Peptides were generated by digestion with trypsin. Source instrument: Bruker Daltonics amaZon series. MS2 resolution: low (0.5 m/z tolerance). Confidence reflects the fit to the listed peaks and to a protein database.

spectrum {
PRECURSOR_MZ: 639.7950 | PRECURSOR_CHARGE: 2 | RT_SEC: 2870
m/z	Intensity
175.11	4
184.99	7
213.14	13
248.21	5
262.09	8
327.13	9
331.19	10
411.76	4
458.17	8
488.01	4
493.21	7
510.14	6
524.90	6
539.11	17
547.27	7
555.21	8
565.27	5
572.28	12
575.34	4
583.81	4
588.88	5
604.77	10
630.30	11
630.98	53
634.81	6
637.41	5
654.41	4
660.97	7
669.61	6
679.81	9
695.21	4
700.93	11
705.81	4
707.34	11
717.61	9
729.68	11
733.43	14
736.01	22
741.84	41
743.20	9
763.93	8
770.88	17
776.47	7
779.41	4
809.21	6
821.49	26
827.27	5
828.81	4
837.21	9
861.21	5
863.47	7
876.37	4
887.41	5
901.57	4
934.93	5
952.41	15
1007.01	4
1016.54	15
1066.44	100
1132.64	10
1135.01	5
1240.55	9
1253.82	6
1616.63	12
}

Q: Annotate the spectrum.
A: b2 (213.14); y2 (262.09); b3 (327.13); b4 (458.17); y5 (547.27); b5-NH3 (555.21); b5 (572.28); precursor-H2O²⁺ (630.98); y6 (707.34); y7 (821.49); y8 (952.41); y9 (1066.44); b10 (1132.64)

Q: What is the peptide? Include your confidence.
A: IVNMNC[Carbamidomethyl]DAVDK
How sure: confident

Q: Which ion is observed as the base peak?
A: The peak at m/z 1066.44 belongs to y9, i.e. the last 9 residues (NMNCDAVDK), charge 1+.

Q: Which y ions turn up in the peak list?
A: y2, y5, y6, y7, y8 and y9.

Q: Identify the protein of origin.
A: Pyruvate:ferredoxin oxidoreductase (por1, A0A975BMI6), residues 597 to 607.